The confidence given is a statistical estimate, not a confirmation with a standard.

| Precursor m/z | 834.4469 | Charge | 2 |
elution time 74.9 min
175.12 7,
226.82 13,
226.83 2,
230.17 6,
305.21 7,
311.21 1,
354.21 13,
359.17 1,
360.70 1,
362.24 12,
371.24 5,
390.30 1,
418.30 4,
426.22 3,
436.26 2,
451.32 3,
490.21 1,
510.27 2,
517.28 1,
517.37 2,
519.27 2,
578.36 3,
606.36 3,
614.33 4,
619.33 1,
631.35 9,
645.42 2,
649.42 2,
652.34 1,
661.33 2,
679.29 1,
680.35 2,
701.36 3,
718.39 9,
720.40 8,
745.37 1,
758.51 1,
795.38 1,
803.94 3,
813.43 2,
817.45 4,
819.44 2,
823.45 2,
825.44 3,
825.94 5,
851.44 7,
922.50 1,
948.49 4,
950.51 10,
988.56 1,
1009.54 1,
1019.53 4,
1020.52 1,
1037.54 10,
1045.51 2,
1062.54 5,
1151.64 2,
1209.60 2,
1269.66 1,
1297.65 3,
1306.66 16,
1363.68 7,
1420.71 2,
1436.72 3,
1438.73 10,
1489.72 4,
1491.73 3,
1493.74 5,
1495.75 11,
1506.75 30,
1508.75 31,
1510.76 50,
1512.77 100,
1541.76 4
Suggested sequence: (tmtpro)-GPFNMVSPYPVR - firm
Mass error: -2.0 ppm
Share of listed intensity explained: 34%
Cleavages seen: 9 of 11
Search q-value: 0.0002
Assignments: 1306.66 = y11; 354.21 = y3-17; 362.24 = b1; 950.51 = b6; 1037.54 = b7; 631.35 = y5; 718.39 = y6; 720.40 = b4; 851.44 = b5; 175.12 = y1; 305.21 = tag ion; 825.94 = precursor-17(2+); 1062.54 = y9; 371.24 = y3; 948.49 = y8; 817.45 = y7; 1019.53 = b7-18; 614.33 = y5-17; 1297.65 = b9; 606.36 = b3; 701.36 = y6-17; 578.36 = a3; 825.44 = precursor-18(2+); 823.45 = a5; 1045.51 = y9-17; 1209.60 = y10; 517.28 = y4-17; 1269.66 = a9; 1020.52 = b7-17; 490.21 = PFNM internal; 359.17 = PFN internal; 1009.54 = a7

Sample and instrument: The proteins had been digested by trypsin. The instrument used was Orbitrap Fusion Lumos.